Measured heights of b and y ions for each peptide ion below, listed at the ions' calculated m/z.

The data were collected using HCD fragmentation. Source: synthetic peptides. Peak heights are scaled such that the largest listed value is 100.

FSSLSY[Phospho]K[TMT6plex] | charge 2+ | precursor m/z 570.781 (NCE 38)
[
235.108  11 b2
322.140  5 b3
376.276  47 y1
410.214  14 y4^2+
619.305  40 y2
706.337  100 y3
819.422  13 y4
906.453  15 y5
993.486  3 y6
]

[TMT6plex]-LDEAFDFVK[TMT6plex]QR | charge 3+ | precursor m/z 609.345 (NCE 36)
[
175.119  19 y1
303.178  3 y2
330.721  2 y3^2+
343.254  7 b1
380.256  2 y4^2+
453.790  100 y5^2+
458.281  18 b2
511.303  3 y6^2+
584.837  2 y7^2+
587.324  14 b3
620.356  13 y8^2+
658.361  19 b4
660.435  3 y3
684.877  17 y9^2+
759.504  2 y4
762.429  10 b9^2+
805.429  5 b5
826.458  15 b10^2+
906.572  3 y5
920.456  49 b6
1021.599  4 y6
1067.525  6 b7
1166.593  2 b8
1168.668  2 y7
1239.705  2 y8
]

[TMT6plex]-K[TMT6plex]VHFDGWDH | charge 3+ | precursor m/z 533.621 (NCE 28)
[
156.077  88 y1
271.104  14 y2
294.218  4 b1^2+
343.752  4 b2^2+
412.281  13 b3^2+
457.183  1 y3
485.816  6 b4^2+
514.204  8 y4
543.329  44 b5^2+
571.840  14 b6^2+
587.428  2 b1
629.231  2 y5
664.879  12 b7^2+
722.393  100 b8^2+
776.300  2 y6
]

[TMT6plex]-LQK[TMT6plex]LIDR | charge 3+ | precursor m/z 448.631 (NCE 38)
[
175.119  100 y1
290.146  4 y2
343.254  13 b1
403.230  3 y3
414.789  44 b3^2+
437.290  3 y5^2+
471.331  41 b4^2+
501.319  14 y6^2+
516.314  5 y4
527.873  16 b5^2+
585.387  68 b6^2+
]

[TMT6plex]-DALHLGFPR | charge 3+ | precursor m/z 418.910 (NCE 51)
[
175.119  14 y1
210.124  2 y3^2+
272.172  8 y2
345.197  100 b1
416.234  53 b2
419.240  1 y3
476.262  6 y4
529.318  11 b3
589.346  3 y5
]

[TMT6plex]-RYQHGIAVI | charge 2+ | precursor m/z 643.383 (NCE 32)
[
231.170  3 y2
386.271  2 b1
407.730  6 b4^2+
436.240  21 b5^2+
492.782  46 b6^2+
528.301  100 b7^2+
577.835  57 b8^2+
609.372  2 y6
677.393  3 b3
814.452  3 b4
871.474  1 b5
1055.595  2 b7
]

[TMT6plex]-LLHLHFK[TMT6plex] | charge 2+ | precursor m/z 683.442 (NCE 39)
[
343.254  84 b1
376.276  60 y1
387.247  3 y4^2+
455.777  8 y5^2+
456.338  81 b2
512.319  6 y6^2+
523.344  85 y2
593.397  81 b3
660.403  100 y3
706.481  44 b4
773.487  46 y4
843.540  17 b5
910.546  28 y5
990.609  9 b6
1023.630  14 y6
]

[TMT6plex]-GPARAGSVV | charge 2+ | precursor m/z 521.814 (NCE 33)
[
217.155  30 y2
287.192  46 b1
306.195  41 b4^2+
341.714  17 b5^2+
370.224  16 b6^2+
413.740  46 b7^2+
455.282  11 b3
463.274  100 b8^2+
756.436  41 y8
]

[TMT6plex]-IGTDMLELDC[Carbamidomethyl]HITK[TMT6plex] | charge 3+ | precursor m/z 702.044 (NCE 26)
[
343.254  10 b1
364.237  24 y4^2+
376.276  36 y1
444.252  66 y5^2+
477.323  100 y2
501.766  17 y6^2+
558.308  31 y7^2+
590.407  55 y3
616.350  14 b4
622.829  10 y8^2+
727.466  15 y4
744.891  16 y10^2+
747.391  10 b5
757.863  80 b11^2+
814.405  61 b12^2+
860.475  10 b6
864.929  14 b13^2+
881.439  15 y13^2+
887.497  11 y5
989.518  31 b7
1002.524  7 y6
1102.602  10 b8
1115.608  6 y7
1217.629  33 b9
1377.659  18 b10
]

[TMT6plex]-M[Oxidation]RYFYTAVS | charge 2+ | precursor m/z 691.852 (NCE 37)
[
377.206  21 b1
533.307  29 b2
540.266  19 y5
639.331  2 b8^2+
687.335  29 y6
696.370  40 b3
843.438  75 b4
850.398  19 y7
1006.502  100 y8
]

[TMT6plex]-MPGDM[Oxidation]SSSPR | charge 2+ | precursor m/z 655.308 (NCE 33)
[
175.119  7 y1
272.172  9 y2
359.204  3 y3
361.211  100 b1
446.236  5 y4
475.206  14 y9^2+
533.268  4 y5
630.312  49 b4
680.303  20 y6
777.347  2 b5
852.352  2 y8
949.404  37 y9
951.411  2 b7
1038.443  7 b8
]

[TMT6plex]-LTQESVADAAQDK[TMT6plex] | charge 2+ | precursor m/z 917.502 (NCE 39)
[
343.254  53 b1
376.276  100 y1
444.302  26 b2
491.303  21 y2
572.361  25 b3
619.361  19 y3
690.398  19 y4
701.403  35 b4
761.435  39 y5
788.435  35 b5
876.462  13 y6
887.504  16 b6
947.500  16 y7
958.541  11 b7
1046.568  4 y8
1073.568  32 b8
1133.600  8 y9
1144.605  9 b9
1215.642  4 b10
1262.643  2 y10
1343.700  2 b11
1458.727  3 b12
1491.749  2 y12
]

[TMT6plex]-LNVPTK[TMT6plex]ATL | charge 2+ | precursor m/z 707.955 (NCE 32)
[
343.254  45 b1
430.276  2 y6^2+
457.297  54 b2
556.366  100 b3
591.884  40 b7^2+
642.408  40 b8^2+
661.445  6 y4
754.466  3 b5
762.492  3 y5
859.545  77 y6
958.613  9 y7
1072.656  21 y8
]